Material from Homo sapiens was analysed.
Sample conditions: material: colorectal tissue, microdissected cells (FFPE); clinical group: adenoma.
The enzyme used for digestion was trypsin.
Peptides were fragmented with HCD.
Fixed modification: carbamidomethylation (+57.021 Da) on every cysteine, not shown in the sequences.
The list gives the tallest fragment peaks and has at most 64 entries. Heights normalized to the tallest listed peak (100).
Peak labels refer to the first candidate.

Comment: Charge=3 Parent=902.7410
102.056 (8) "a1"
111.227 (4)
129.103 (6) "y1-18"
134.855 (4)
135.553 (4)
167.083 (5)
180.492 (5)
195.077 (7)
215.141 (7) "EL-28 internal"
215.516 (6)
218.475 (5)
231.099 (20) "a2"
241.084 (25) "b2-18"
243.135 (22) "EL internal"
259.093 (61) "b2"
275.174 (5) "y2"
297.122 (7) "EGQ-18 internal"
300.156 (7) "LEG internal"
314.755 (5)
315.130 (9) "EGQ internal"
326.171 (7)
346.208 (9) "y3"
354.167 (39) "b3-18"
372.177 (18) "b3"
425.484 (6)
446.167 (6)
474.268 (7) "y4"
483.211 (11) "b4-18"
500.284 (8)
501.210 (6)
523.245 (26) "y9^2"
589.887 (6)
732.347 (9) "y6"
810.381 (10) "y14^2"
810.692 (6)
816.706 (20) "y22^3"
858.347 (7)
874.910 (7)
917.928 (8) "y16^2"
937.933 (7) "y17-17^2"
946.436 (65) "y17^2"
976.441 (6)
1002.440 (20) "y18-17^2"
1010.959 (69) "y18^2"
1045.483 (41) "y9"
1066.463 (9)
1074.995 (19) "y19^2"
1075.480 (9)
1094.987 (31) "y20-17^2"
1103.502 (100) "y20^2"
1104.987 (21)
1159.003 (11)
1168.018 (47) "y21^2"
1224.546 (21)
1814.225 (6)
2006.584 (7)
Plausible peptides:
1. EELEGQEGSQSTRETPSEEEQAQK, probability 0.99
Mods: none
Share of listed intensity explained: 79%
Cleavages seen: 13 of 23
Source protein: Coiled-coil domain-containing protein 9B (CCDC9B, Q6ZUT6)
Stretches of unproven order: S9-Q10, S11-T15, P16-E18, Q23-K24